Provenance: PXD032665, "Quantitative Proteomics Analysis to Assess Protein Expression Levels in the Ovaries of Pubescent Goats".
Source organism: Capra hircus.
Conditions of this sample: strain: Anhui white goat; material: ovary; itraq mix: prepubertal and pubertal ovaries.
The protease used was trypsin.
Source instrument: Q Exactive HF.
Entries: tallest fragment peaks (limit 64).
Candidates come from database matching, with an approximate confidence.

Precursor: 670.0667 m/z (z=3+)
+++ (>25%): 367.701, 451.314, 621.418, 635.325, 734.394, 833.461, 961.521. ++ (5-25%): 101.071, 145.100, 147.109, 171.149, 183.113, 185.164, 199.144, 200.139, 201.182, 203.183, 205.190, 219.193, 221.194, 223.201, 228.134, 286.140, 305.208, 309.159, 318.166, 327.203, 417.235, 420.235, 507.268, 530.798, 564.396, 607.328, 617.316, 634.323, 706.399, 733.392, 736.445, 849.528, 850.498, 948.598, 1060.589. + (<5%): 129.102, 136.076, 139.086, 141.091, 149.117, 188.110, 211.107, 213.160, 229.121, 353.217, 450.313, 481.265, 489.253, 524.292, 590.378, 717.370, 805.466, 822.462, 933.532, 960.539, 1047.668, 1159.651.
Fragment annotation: y(1) at 451.314, y(2) at 564.396, y(3) at 621.418, y(4) at 736.445, y(5) at 849.528, y(6) at 948.598, y(7) at 1047.668, b(1) at 420.235, b(2) at 507.268, b(3) at 635.325, b(4) at 734.394, b(5) at 833.461, b(6) at 961.521, b(7) at 1060.589, b(8) at 1159.651, b(2)-H2O at 489.253, b(3)-H2O at 617.316, b(4)-NH3 at 717.370, a(3) at 607.328, a(4) at 706.399, a(5) at 805.466, int. VV-CO at 171.149, int. VL-CO at 185.164, int. VV at 199.144, int. QV-CO at 200.139, int. VL at 213.160, int. QV at 228.134, int. LDG at 286.140, int. QVV at 327.203, imm. Q at 101.071, intact tag at 305.208
Match: (+304.21)-DSQVVQVVLDGLK(+304.21)
Conf.: very high, 99%
Alternative assignments: none found
Modifications: an iTRAQ 8-plex tag on the N-terminus and an iTRAQ 8-plex tag on K13
Formula: C75[13C]14H154N22[15N]2O27
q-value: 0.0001
Observed mass: 2007.178 Da
Residues the ladder does not order: none